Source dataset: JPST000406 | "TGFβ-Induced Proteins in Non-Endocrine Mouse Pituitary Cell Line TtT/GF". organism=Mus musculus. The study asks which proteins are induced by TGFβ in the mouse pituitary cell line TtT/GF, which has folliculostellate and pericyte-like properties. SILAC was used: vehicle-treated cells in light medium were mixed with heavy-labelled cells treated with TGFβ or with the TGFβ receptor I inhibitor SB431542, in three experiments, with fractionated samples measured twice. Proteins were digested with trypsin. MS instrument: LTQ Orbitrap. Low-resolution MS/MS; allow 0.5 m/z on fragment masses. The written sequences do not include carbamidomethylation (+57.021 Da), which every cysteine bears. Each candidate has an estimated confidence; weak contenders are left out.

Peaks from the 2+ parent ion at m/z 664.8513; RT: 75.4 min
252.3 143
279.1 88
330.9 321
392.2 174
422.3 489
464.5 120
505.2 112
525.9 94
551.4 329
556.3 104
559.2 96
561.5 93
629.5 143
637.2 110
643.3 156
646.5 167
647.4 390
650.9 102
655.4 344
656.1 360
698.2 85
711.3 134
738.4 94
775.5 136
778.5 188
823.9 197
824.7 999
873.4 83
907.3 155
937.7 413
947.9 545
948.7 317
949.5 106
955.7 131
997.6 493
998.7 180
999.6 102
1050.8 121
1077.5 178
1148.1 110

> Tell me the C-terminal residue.
R (arginine).

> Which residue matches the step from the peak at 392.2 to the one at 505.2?
A gap of 113.0 fits leucine or isoleucine (L/I), residue mass 113.1.

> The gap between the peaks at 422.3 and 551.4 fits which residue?
Difference 129.1, in line with glutamate (E) (residue mass 129.0).

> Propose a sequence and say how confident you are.
YDLLCLEGLAR(+6)
ID confidence: very high, 99%
Not ruled out: -

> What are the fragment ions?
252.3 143 y2
279.1 88 b2
330.9 321 ?
392.2 174 b3
422.3 489 y4
464.5 120 ?
505.2 112 b4
525.9 94 y9^2
551.4 329 y5
556.3 104 ?
559.2 96 ?
561.5 93 ?
629.5 143 ?
637.2 110 ?
643.3 156 ?
646.5 167 y6-H2O
647.4 390 b5-H2O or y6-NH3
650.9 102 ?
655.4 344 ?
656.1 360 prec-H2O^2
698.2 85 ?
711.3 134 ?
738.4 94 ?
775.5 136 ?
778.5 188 b6
823.9 197 ?
824.7 999 y7
873.4 83 ?
907.3 155 b7
937.7 413 y8
947.9 545 ?
948.7 317 ?
949.5 106 ?
955.7 131 ?
997.6 493 ?
998.7 180 ?
999.6 102 ?
1050.8 121 y9
1077.5 178 b9
1148.1 110 ?

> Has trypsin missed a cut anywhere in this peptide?
None were missed.